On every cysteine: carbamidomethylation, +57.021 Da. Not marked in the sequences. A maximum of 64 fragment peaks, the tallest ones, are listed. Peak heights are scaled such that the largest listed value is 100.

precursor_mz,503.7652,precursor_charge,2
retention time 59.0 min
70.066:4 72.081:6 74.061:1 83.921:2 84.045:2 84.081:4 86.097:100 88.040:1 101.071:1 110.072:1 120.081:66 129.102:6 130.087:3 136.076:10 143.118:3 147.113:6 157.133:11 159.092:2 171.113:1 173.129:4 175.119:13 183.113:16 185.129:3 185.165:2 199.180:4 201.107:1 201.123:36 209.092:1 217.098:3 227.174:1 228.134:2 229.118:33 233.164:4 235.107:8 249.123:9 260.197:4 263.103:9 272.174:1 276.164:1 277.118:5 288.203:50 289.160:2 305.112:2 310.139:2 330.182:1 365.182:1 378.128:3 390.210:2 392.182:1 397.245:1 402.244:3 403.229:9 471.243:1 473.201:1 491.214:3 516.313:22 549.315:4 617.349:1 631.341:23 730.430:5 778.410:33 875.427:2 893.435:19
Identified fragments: 86.097 (L/I immonium); 88.040 (D immonium); 120.081 (F immonium); 175.119 (y1); 201.123 (a2); 229.118 (b2); 235.107 (int(DF-CO)); 263.103 (int(DF)); 288.203 (y2); 378.128 (int(DFD)); 403.229 (y3); 473.201 (b4-H2O); 491.214 (b4); 516.313 (y4); 631.341 (y5); 778.410 (y6); 875.427 (y7-H2O); 893.435 (y7)
Call: LDFDIDLR (99%)
Mods: none; Chemical formula: C45H71N11O15; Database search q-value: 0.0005; Protein: Uncharacterized protein (PSYICH_LOCUS8975, A0A9P0GCZ9); Protein positions: 725-732; Protein's organism: Psylliodes chrysocephalus; Measured neutral mass: 1005.516 Da

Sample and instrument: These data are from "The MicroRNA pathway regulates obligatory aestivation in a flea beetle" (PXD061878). Origin (species): Psylliodes chrysocephalus. Sample conditions: material: whole body, adult females (pool of 4). Enzyme used for proteolysis: trypsin. Instrument used: Q Exactive. Fragmentation used: HCD.